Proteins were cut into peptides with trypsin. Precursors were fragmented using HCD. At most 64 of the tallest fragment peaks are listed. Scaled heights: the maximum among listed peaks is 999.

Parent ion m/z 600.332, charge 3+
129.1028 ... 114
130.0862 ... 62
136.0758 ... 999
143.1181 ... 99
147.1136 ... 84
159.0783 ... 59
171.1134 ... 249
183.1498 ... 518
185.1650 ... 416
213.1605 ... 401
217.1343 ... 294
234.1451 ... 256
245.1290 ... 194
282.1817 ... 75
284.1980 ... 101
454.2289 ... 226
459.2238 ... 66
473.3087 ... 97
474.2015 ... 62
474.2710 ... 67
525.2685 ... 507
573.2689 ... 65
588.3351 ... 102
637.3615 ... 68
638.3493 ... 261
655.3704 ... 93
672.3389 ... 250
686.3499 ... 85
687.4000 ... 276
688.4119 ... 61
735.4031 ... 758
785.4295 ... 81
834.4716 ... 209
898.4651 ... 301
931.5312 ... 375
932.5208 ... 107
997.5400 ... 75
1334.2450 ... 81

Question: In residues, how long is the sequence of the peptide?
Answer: The peptide is 17 residues long.

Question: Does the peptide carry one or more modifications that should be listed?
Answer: No reportable modification.

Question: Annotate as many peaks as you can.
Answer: 147.1136: y1 +K | 234.1451: y2 +S | 454.2289: y4 +GY | 525.2685: y5 +A | 638.3493: y6 +I | 735.4031: y7 +P | 898.4651: y8 +Y | 997.5400: y9 +V | 213.1605: b2 +LV | 284.1980: b3 +A | 655.3704: b7 | 129.1028: y1-H2O | 130.0862: y1-NH3 | 637.3615: b7-H2O | 785.4295: b8-NH3 | 185.1650: a2 | 143.1181: int. VA-CO | 171.1134: int. VA | 282.1817: int. PIA | 136.0758: immonium Y

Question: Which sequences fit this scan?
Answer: {"LVAVGNTFVYPIAGYSK": "99%"}

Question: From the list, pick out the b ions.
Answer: b2, b3 and b7.

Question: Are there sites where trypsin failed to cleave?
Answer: Missed sites: 0.